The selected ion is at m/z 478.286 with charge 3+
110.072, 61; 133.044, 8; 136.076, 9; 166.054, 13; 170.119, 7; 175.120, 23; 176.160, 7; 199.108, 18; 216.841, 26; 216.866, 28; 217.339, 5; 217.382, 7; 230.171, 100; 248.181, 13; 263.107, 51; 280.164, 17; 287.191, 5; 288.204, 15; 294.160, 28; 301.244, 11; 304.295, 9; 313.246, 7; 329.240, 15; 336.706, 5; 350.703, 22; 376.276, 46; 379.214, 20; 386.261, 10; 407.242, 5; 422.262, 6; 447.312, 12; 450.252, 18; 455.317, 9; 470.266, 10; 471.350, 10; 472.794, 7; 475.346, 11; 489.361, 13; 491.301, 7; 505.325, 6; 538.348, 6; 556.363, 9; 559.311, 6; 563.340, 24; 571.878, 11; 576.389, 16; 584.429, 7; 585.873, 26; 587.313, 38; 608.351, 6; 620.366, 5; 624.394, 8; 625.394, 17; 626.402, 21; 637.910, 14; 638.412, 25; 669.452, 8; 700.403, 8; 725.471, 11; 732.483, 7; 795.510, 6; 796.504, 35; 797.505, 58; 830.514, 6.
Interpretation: [TMT6plex]-GYHLLK[TMT6plex]PM[Oxidation]
Confidence: almost certain, 98%
PTMs: a TMT 6/10/11-plex tag on the N-terminus, a TMT 6/10/11-plex tag on K6 and oxidation on M8; Monoisotopic mass: 1431.8314 Da; Matched intensity: 43%; Cleavages seen: 7 of 7; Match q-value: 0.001; Species: Rattus norvegicus; Neutral mass: 1431.836 Da; Termini: one end was not made by the enzyme; Residues whose order the peaks leave open: none
Peaks accounted for:
110.072, 61 <imm. H>; 133.044, 8 <?>; 136.076, 9 <imm. Y>; 166.054, 13 <y1>; 170.119, 7 <?>; 175.120, 23 <?>; 176.160, 7 <?>; 199.108, 18 <y2-CH4SO>; 216.841, 26 <?>; 216.866, 28 <?>; 217.339, 5 <?>; 217.382, 7 <?>; 230.171, 100 <cleaved tag>; 248.181, 13 <?>; 263.107, 51 <y2>; 280.164, 17 <?>; 287.191, 5 <b1>; 288.204, 15 <?>; 294.160, 28 <b3(2+)>; 301.244, 11 <?>; 304.295, 9 <?>; 313.246, 7 <?>; 329.240, 15 <?>; 336.706, 5 <?>; 350.703, 22 <b4(2+)>; 376.276, 46 <?>; 379.214, 20 <?>; 386.261, 10 <?>; 407.242, 5 <b5(2+)>; 422.262, 6 <a2>; 447.312, 12 <?>; 450.252, 18 <b2>; 455.317, 9 <?>; 470.266, 10 <?>; 471.350, 10 <?>; 472.794, 7 <?>; 475.346, 11 <?>; 489.361, 13 <?>; 491.301, 7 <?>; 505.325, 6 <?>; 538.348, 6 <?>; 556.363, 9 <y3-CH4SO>; 559.311, 6 <a3>; 563.340, 24 <?>; 571.878, 11 <?>; 576.389, 16 <?>; 584.429, 7 <internal LLK[TMT6plex]>; 585.873, 26 <b6(2+)>; 587.313, 38 <b3>; 608.351, 6 <?>; 620.366, 5 <y3>; 624.394, 8 <?>; 625.394, 17 <b7-H2O(2+)>; 626.402, 21 <?>; 637.910, 14 <?>; 638.412, 25 <?>; 669.452, 8 <y4-CH4SO>; 700.403, 8 <b4>; 725.471, 11 <?>; 732.483, 7 <?>; 795.510, 6 <?>; 796.504, 35 <?>; 797.505, 58 <?>; 830.514, 6 <?>.

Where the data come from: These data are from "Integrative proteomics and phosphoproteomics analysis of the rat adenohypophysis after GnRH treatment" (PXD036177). Derived from Rattus norvegicus. Sample details: material: adenohypophysis; multiplexed conditions: negative control and GnRH (gonadorelin) treated. The sample was digested using trypsin. Fragmentation was carried out by HCD, with Q Exactive HF as the instrument.